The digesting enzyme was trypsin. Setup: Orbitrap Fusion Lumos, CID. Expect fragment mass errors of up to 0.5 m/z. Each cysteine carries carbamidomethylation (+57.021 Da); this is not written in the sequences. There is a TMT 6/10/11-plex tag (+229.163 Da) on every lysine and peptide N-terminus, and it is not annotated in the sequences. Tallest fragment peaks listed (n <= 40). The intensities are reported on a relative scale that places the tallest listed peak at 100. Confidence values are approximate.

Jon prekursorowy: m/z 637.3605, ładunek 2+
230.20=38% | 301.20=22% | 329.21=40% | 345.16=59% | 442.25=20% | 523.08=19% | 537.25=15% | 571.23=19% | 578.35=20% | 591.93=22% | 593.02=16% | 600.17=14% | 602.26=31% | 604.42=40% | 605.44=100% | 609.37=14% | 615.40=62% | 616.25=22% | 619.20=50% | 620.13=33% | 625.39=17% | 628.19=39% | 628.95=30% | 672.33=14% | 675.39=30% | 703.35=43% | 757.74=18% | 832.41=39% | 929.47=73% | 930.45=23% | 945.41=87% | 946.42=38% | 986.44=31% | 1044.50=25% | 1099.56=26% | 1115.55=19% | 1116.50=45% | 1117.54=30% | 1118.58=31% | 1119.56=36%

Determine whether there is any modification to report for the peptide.
Nope.

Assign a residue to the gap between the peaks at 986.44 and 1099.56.
Difference 113.12, in line with leucine or isoleucine (L/I) (residue mass 113.08).

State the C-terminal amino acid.
That is arginine (R).

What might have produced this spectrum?
VLCTPEGIR (confidence 99%)

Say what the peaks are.
301.20,a1
329.21,b1
345.16,y3
442.25,b2
571.23,y5
602.26,b3
628.19,parent-H2O++
672.33,y6
675.39,a4
703.35,b4
832.41,y7
929.47,b6
930.45,b6 isotope
945.41,y8
946.42,y8 isotope
986.44,b7
1099.56,b8

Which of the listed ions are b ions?
b1, b2, b3, b4, b6, b7 and b8.